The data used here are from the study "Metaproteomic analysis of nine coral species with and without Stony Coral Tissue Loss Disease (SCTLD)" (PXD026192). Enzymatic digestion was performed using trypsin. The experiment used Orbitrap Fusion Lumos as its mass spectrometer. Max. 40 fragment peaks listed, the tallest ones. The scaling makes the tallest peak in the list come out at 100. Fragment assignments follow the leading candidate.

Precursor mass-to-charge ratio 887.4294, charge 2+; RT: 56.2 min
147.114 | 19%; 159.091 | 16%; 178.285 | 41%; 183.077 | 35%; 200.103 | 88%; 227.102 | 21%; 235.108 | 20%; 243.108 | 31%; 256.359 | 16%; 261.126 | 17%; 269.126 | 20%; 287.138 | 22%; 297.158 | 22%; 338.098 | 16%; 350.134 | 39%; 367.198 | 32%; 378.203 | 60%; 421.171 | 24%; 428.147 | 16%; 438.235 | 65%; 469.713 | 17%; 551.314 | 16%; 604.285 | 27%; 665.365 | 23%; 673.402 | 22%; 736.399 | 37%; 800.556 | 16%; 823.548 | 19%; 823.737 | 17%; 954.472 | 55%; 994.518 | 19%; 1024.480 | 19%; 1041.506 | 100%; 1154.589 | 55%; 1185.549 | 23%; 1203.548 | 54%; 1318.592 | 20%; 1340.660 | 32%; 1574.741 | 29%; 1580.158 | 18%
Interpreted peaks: 147.11 y1, 367.20 y3, 438.24 y4, 551.31 y5, 665.37 y6, 736.40 y7, 954.47 y9, 1041.51 y10, 1154.59 y11, 1340.66 y13, 1574.74 y15, 200.10 b2, 287.14 b3, 1024.48 y10-NH3, 183.08 b2-NH3, 269.13 b3-H2O, 1318.59 b13-H2O, 235.11 int(SF), 350.13 int(SFD), 421.17 int(SFDA)
Assignment: AQSFDALSSMANIAGYK, probability 99%
Modifications: none
Calculated monoisotopic mass: 1772.8403 Da
Explained intensity: 60%
Backbone bonds with an ion: 12 of 16
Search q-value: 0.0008
Observed mass: 1772.844 Da
Stretches of unproven order: A1-Q2, D5-A6, S9-M10, G15-Y16